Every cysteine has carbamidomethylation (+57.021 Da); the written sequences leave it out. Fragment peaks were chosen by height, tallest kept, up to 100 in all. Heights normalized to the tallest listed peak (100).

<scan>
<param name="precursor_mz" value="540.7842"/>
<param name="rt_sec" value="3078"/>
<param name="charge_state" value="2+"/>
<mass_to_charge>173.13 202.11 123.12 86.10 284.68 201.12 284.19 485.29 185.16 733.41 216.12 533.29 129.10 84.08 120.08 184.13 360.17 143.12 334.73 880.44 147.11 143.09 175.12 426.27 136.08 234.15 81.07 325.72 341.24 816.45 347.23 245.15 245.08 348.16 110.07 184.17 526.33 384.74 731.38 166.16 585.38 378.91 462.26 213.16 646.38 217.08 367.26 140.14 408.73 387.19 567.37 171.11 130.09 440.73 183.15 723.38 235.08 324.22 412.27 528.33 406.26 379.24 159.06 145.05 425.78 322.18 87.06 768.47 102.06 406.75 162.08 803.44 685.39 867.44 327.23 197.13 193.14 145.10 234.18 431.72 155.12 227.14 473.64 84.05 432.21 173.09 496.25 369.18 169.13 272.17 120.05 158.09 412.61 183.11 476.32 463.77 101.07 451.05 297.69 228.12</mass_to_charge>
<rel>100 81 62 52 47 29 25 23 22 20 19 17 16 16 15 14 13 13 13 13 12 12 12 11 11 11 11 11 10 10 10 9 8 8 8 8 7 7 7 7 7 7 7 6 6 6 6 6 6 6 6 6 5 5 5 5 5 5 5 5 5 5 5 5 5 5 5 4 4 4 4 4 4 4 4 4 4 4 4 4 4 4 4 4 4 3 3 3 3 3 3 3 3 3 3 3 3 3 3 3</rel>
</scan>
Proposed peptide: SLM[Oxidation]SIADLSK
Estimated probability: 99%
Formula: C45H81N11O17S
Error: +0.5 ppm
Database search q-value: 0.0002
Species: Ectocarpus siliculosus
Marked peaks: 147.11 (y1); 234.15 (y2); 347.23 (y3); 462.26 (y4); 533.29 (y5); 646.38 (y6); 733.41 (y7); 880.44 (y8); 440.73 (y8^2+); 201.12 (b2); 348.16 (b3); 129.10 (y1-H2O); 130.09 (y1-NH3); 816.45 (y8-CH4SO); 408.73 (y8-CH4SO^2+); 431.72 (y8-H2O^2+); 432.21 (y8-NH3^2+); 183.11 (b2-H2O); 173.13 (a2); 387.19 (internal-SIAD); 84.08 (imm(K-NH3)); 86.10 (imm(L/I))

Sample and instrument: Source species: Ectocarpus siliculosus. Experimental condition: strain: Ec32; material: histones from isolated nuclei; extract: acid-extracted histones, SDS-PAGE gel band, protease digest. The enzyme used for digestion was trypsin. Instrument = Q Exactive HF-X; fragmentation = HCD.